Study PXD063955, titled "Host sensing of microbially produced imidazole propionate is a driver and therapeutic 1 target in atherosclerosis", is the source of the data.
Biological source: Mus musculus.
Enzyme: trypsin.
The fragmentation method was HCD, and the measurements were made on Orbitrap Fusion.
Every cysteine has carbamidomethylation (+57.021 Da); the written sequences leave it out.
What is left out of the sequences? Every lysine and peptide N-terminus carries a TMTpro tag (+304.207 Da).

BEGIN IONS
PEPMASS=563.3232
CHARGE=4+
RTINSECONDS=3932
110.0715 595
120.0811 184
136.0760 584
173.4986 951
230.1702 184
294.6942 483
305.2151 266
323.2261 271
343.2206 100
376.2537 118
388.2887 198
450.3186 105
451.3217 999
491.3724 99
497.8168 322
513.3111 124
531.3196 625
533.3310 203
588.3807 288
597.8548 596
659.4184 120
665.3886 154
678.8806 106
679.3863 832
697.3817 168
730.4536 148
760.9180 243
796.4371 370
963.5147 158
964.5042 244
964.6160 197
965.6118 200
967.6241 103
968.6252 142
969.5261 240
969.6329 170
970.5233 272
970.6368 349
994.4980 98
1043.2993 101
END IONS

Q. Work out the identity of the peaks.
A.
H immonium 110.0715
Y immonium 136.0760
y(2)^2 294.6942
whole tag 305.2151
b(1) 376.2537
y(1) 451.3217
b(4)^2 497.8168
b(5)^2 533.3310
y(2) 588.3807
b(6)^2 597.8548
y(3) 659.4184
b(7)^2 679.3863
y(4) 730.4536
b(8)^2 760.9180
b(9)^2 796.4371

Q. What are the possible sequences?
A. AKADAEYYAAHK (0.99)

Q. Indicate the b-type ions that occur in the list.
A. b1, b4, b5, b6, b7, b8 and b9.

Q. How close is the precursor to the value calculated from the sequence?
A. The computed m/z is 563.3229; the error is therefore +0.5 ppm.

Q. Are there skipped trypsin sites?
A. 1, located after K2.

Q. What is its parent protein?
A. Erlin-1 (Erlin1, Q91X78), residues 258 to 269.